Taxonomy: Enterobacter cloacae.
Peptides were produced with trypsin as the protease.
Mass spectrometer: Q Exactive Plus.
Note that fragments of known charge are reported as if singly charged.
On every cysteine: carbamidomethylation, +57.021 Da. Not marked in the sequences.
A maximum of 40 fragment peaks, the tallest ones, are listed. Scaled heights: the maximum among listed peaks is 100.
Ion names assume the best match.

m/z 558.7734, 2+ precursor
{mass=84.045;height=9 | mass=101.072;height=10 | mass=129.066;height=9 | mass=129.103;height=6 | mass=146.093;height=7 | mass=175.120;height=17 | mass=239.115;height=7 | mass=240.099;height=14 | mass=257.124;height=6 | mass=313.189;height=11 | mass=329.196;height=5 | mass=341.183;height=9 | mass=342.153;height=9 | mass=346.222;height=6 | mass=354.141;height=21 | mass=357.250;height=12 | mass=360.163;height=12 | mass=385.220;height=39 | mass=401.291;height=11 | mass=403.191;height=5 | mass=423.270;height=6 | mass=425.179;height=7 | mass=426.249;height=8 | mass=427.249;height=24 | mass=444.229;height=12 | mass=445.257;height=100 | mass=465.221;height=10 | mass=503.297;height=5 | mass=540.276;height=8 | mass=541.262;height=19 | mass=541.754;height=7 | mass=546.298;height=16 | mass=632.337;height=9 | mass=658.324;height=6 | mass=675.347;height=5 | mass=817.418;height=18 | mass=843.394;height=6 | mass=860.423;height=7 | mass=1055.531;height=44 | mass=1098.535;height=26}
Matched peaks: 84.045 -> imm(E-H2O), 101.072 -> a(1), 175.120 -> y(1), 239.115 -> b(2)-H2O, 240.099 -> b(2)-NH3, 257.124 -> b(2), 329.196 -> y(2)-NH3, 346.222 -> y(2), 354.141 -> b(3)-NH3, 425.179 -> b(4)-NH3, 546.298 -> y(4), 658.324 -> y(5)-NH3, 675.347 -> y(5), 843.394 -> y(7)-NH3, 860.423 -> y(7)
Proposed sequence: QQNAEAEK[+43.0058]R - 90%
PTMs: carbamylation on K8; Calculated mass: 1115.5319 Da; Error: +0.3 ppm; Matched intensity: 25%; Neutral mass: 1115.532 Da; Order taken from the database: N3-A4, A6-E7